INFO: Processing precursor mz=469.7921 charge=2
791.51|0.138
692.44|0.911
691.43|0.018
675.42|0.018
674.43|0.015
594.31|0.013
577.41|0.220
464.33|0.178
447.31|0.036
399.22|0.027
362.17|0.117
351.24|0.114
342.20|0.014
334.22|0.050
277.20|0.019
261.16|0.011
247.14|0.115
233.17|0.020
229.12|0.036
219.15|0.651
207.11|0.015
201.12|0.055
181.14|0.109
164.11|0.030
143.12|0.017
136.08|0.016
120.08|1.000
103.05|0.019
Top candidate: FVDILGLR[+6.0201]
Est. probability: 0.99
Theoretical neutral mass: 937.5692 Da
Error: +0.4 ppm
Share of listed intensity explained: 97%
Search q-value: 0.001
Source protein: Beta-catenin-like protein 1 (CTNNBL1, Q8WYA6)
Position in protein: 373-380
Organism: Homo sapiens
Residues the ladder does not order: G6-L7
What each peak is: 120.08 (immonium F) | 692.44 (y6) | 219.15 (a2) | 577.41 (y5) | 464.33 (y4) | 791.51 (y7) | 362.17 (b3) | 247.14 (b2) | 351.24 (y3) | 181.14 (y1) | 201.12 (internal DI-CO) | 334.22 (y3-NH3) | 447.31 (y4-NH3) | 229.12 (internal DI) | 164.11 (y1-NH3) | 399.22 (internal DILG) | 277.20 (y2-NH3) | 675.42 (y6-NH3) | 674.43 (y6-H2O) | 342.20 (internal DIL)

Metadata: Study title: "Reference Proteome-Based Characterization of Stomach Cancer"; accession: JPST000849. Sample organism: Homo sapiens. Conditions of this sample: strain: SNU-1; material: cells; health: stomach cancer; fraction: fraction 7. The proteins underwent trypsin digestion. Recorded with HCD fragmentation (instrument: Q Exactive).